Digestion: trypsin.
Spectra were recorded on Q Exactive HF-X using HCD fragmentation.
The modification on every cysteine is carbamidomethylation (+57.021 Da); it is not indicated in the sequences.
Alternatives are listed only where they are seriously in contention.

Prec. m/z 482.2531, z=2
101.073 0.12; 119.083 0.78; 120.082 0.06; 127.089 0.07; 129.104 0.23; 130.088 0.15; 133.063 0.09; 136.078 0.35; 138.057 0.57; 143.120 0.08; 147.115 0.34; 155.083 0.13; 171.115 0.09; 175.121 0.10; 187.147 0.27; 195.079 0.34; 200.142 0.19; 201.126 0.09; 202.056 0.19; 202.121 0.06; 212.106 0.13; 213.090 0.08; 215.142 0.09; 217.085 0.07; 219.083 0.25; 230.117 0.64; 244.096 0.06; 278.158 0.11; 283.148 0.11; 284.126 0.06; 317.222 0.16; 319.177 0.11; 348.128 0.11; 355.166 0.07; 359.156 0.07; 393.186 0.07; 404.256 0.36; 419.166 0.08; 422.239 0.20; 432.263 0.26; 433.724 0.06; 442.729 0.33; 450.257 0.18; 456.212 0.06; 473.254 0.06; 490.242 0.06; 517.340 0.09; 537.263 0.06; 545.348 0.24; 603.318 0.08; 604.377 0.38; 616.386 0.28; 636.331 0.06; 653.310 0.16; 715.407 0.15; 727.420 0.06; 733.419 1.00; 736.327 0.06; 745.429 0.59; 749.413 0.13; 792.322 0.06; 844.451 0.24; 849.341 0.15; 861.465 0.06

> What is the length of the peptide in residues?
Residues: 9.

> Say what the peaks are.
[(175.121, "y1 +R"), (319.177, "y3 +SG"), (432.263, "y4 +I"), (545.348, "y5 +I"), (616.386, "y6 +A"), (745.429, "y7 +E"), (219.083, "b2 +AM[Oxidation]"), (348.128, "b3 +E"), (419.166, "b4 +A"), (727.420, "y7-H2O"), (155.083, "b2-CH4SO"), (284.126, "b3-CH4SO"), (355.166, "b4-CH4SO"), (450.257, "precursor-CH4SO 2+"), (473.254, "precursor-H2O 2+")]

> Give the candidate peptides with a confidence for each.
#1 AM[Oxidation]EAIISGR 90%
Looks chimeric with: TQESISGIK, charge 2, m/z 481.77; its peaks: y1 147.115, b2 230.117, y3 317.222, y4 404.256, y5 517.340, y6 604.377, y7 733.419